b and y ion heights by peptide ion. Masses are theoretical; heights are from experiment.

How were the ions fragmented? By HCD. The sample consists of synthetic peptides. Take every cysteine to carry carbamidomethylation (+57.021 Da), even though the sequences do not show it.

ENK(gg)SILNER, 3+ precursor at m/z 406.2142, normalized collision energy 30
[175.1190,0.17] (y1)
[244.0928,0.04] (b2)
[266.1479,0.03] (y4++)
[287.1350,0.04] (b4++)
[304.1616,0.09] (y2)
[418.2045,0.72] (y3)
[486.2307,0.02] (b3)
[531.2885,1.00] (y4)
[573.2627,0.02] (b4)
[644.3726,0.12] (y5)
[686.3468,0.02] (b5)
[731.4046,0.10] (y6)

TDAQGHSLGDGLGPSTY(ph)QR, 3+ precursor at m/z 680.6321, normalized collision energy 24
[175.1190,0.02] (y1)
[217.0819,0.11] (b2)
[416.1776,0.87] (b4)
[444.6842,1.00] (y7++)
[501.2262,0.14] (y8++)
[520.2256,0.10] (b11++)
[529.7369,0.03] (y9++)
[546.2072,0.08] (y3)
[576.7676,0.14] (b12++)
[587.2504,0.13] (y10++)
[605.2784,0.16] (b13++)
[615.7612,0.05] (y11++)
[647.2549,0.13] (y4)
[734.2869,0.18] (y5)
[810.3741,0.11] (b8)
[812.8594,0.10] (y15++)
[831.3397,0.40] (y6)
[867.3955,0.06] (b9)
[876.8887,0.03] (y16++)
[888.3611,0.45] (y7)
[912.4072,0.17] (y17++)
[982.4225,0.04] (b10)
[1039.4440,0.26] (b11)
[1152.5280,0.44] (b12)
[1209.5494,0.30] (b13)

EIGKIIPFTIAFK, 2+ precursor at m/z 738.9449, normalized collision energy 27
[147.1128,0.10] (y1)
[243.1339,0.07] (b2)
[294.1812,0.17] (y2)
[300.1554,0.02] (b3)
[365.2183,0.16] (y3)
[428.2504,0.13] (b4)
[478.3024,0.05] (y4)
[500.2973,0.03] (b9++)
[541.3344,0.28] (b5)
[556.8394,0.03] (b10++)
[579.3501,0.03] (y5)
[589.3708,0.08] (y10++)
[592.3579,0.04] (b11++)
[617.8815,0.35] (y11++)
[654.4185,0.28] (b6)
[674.4236,0.11] (y12++)
[726.4185,0.03] (y6)
[823.4713,1.00] (y7)
[936.5553,0.59] (y8)
[999.5873,0.05] (b9)
[1049.6394,0.56] (y9)
[1112.6714,0.04] (b10)
[1177.7344,0.03] (y10)
[1183.7085,0.06] (b11)
[1234.7559,0.14] (y11)
[1330.7770,0.03] (b12)

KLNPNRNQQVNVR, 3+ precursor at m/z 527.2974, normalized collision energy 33
[175.1190,0.07] (y1)
[242.1863,0.04] (b2)
[274.1874,0.02] (y2)
[356.2292,0.04] (b3)
[388.2303,0.03] (y3)
[487.2987,0.04] (y4)
[547.2967,0.01] (b9++)
[564.3051,0.02] (y9++)
[612.8314,0.68] (y10++)
[615.3573,0.02] (y5)
[653.8524,0.02] (b11++)
[669.8529,1.00] (y11++)
[726.3950,0.75] (y12++)
[857.4588,0.02] (y7)

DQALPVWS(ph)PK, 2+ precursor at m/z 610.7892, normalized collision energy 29
[147.1128,0.23] (y1)
[244.0928,0.65] (b2)
[244.1656,0.13] (y2)
[315.1299,0.96] (b3)
[397.1859,0.08] (y6++)
[428.2140,0.11] (b4)
[793.3644,1.00] (y6)
[906.4485,0.14] (y7)
[977.4856,0.28] (y8)

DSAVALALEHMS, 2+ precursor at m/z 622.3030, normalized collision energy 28
[106.0499,0.02] (y1)
[203.0663,0.11] (b2)
[237.0903,0.05] (y2)
[274.1034,0.75] (b3)
[373.1718,0.46] (b4)
[374.1493,0.33] (y3)
[400.7022,0.01] (y7++)
[444.2089,0.34] (b5)
[485.7549,0.02] (y9++)
[503.1919,0.20] (y4)
[504.2614,0.03] (b10++)
[521.2735,0.02] (y10++)
[557.2930,0.13] (b6)
[616.2759,0.33] (y5)
[628.3301,0.10] (b7)
[687.3130,0.58] (y6)
[741.4141,0.03] (b8)
[800.3971,0.51] (y7)
[870.4567,0.02] (b9)
[871.4342,1.00] (y8)
[970.5026,0.23] (y9)
[1007.5156,0.05] (b10)
[1041.5398,0.09] (y10)

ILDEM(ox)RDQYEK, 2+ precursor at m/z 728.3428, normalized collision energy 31
[147.1128,1.00] (y1)
[227.1754,0.57] (b2)
[276.1554,0.66] (y2)
[342.2024,0.23] (b3)
[439.2187,0.36] (y3)
[471.2449,0.08] (b4)
[493.2240,0.16] (y7++)
[509.2371,0.17] (b8++)
[557.7453,0.63] (y8++)
[567.2773,0.52] (y4)
[590.7688,0.09] (b9++)
[615.2588,0.68] (y9++)
[655.2901,0.11] (b10++)
[671.8008,0.84] (y10++)
[682.3043,0.13] (y5)
[838.4053,0.13] (y6)
[889.4084,0.52] (b7)
[985.4407,0.15] (y7)
[1017.4670,0.37] (b8)
[1114.4834,0.13] (y8)
[1180.5303,0.40] (b9)
[1229.5103,0.58] (y9)
[1309.5729,0.51] (b10)
[1342.5944,0.08] (y10)